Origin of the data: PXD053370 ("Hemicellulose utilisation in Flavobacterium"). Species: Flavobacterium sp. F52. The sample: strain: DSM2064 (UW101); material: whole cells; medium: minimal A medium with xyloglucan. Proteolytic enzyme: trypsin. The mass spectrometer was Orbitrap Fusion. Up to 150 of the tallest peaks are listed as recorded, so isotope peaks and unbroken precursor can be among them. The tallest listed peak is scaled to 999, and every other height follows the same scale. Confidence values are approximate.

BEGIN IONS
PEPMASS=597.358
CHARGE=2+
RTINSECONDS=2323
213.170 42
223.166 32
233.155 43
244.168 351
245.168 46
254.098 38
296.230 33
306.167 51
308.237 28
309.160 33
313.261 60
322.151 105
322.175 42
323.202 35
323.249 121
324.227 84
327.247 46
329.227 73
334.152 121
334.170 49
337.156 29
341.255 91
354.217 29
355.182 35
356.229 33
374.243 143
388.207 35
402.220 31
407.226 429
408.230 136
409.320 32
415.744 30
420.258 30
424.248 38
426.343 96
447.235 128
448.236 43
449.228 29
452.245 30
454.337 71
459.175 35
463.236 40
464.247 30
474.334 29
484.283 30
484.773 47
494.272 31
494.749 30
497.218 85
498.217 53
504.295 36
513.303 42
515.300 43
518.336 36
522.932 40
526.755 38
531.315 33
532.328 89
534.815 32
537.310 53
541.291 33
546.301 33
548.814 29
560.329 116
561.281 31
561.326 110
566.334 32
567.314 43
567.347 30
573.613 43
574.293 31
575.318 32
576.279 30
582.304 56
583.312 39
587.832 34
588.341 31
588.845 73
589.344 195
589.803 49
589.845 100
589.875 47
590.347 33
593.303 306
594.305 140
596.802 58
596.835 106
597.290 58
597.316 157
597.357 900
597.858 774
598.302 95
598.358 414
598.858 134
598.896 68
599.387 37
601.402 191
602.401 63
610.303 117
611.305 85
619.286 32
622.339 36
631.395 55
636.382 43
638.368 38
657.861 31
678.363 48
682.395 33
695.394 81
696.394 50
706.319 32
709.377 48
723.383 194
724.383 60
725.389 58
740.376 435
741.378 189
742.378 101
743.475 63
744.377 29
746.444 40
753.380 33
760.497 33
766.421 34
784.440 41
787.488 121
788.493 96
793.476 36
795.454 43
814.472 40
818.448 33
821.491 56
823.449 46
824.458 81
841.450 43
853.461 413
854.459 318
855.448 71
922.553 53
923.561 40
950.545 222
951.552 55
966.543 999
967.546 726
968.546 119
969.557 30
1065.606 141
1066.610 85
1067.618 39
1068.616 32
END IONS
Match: KVLLFWYPK, 99%
Formula: C63H92N12O11
Intensity explained: 65%
Bond coverage: 7 of 8
Precursor neutral mass: 1192.701 Da
Residues whose order the peaks leave open: P8-K9
Peak identities:
y7 966.543
precursor^2 597.357
precursor^2 iso1 597.858
y7 iso1 967.546
y5 740.376
y3 407.226
precursor^2 iso2 598.358
y6 853.461
y2 244.168
y6 iso1 854.459
y4 593.303
b7 950.545
b5 601.402
y5 iso1 741.378
int. LLF 374.243
y8 1065.606
y4 iso1 594.305
y3 iso1 408.230
precursor^2 iso3 598.858
int. LFW 447.235
b3-H2O 323.249
int. FW 334.152
b6 787.488
y7 iso2 968.546
int. LFWY 610.303
y5 iso2 742.378
a4 426.343
b6 iso1 788.493
b3 341.255
int. FWY 497.218
y8 iso1 1066.610
int. LFWY iso1 611.305
b3-NH3 324.227
precursor-NH3^2 588.845
b4 454.337
b5 iso1 602.401
a3 313.261
b7 iso1 951.552
int. FWY iso1 498.217
a7 922.553
b8-H2O^2 515.300
int. LFW iso1 448.236
a7 iso1 923.561
y8 iso2 1067.618
y8 iso3 1068.616
y4-NH3 576.279
y7 iso3 969.557